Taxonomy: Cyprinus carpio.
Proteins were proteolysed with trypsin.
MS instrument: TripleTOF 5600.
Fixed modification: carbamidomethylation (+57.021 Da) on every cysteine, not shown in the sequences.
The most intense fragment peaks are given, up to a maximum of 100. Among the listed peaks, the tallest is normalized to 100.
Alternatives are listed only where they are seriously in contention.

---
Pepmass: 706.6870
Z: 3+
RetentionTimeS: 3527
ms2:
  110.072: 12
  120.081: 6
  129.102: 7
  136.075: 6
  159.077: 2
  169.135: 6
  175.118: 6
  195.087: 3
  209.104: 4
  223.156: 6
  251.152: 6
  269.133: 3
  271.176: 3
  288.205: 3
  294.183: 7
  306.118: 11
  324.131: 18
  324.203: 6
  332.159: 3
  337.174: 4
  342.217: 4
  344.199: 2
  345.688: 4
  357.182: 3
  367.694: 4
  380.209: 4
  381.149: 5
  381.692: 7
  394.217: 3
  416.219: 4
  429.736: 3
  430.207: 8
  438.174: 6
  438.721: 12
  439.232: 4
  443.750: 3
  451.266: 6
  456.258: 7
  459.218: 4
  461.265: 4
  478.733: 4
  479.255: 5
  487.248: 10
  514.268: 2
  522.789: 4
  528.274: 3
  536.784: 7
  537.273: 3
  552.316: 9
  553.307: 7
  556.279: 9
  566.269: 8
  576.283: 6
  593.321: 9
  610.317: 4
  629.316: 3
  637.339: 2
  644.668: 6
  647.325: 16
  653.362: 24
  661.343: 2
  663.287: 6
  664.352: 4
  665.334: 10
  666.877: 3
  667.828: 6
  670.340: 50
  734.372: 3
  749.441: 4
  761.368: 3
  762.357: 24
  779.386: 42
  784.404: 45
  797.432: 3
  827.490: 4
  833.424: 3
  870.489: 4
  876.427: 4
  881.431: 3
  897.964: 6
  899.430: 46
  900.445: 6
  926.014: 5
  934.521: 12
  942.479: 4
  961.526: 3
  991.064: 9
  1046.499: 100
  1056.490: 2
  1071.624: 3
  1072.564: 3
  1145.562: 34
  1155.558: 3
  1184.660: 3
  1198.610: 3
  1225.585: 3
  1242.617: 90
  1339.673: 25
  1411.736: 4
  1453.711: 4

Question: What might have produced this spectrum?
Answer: DAHGGKVNPPVFDMTTYLR
Chance of being right: 0.99

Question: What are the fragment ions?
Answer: immonium H 110.072, immonium F 120.081, immonium Y 136.075, a(2)+ 159.077, y(1)+ 175.118, internal HG 195.087, internal AH 209.104, y(2)-NH3+ 271.176, y(2)+ 288.205, internal PPV 294.183, b(3)-H2O+ 306.118, b(3)+ 324.131, internal KVN 342.217, internal PVF 344.199, b(4)+ 381.149, b(9)-NH3++ 430.207, b(5)+ 438.174, b(9)++ 438.721, y(3)+ 451.266, b(10)-NH3++ 478.733, b(10)++ 487.248, b(11)-NH3++ 528.274, b(11)++ 536.784, y(4)+ 552.316, internal PPVFD 556.279, b(6)+ 566.269, b(12)++ 610.317, a(7)+ 637.339, y(17)+++ 644.668, b(7)-H2O+ 647.325, y(5)+ 653.362, y(11)-H2O++ 661.343, b(7)+ 665.334, b(13)++ 667.828, y(11)++ 670.340, b(8)-H2O+ 761.368, b(8)-NH3+ 762.357, b(8)+ 779.386, y(6)+ 784.404, b(9)+ 876.427, y(7)-H2O+ 881.431, y(16)++ 897.964, y(7)+ 899.430, y(8)+ 1046.499, b(11)+ 1072.564, y(9)+ 1145.562, y(10)-NH3+ 1225.585, y(10)+ 1242.617, y(11)+ 1339.673, y(12)+ 1453.711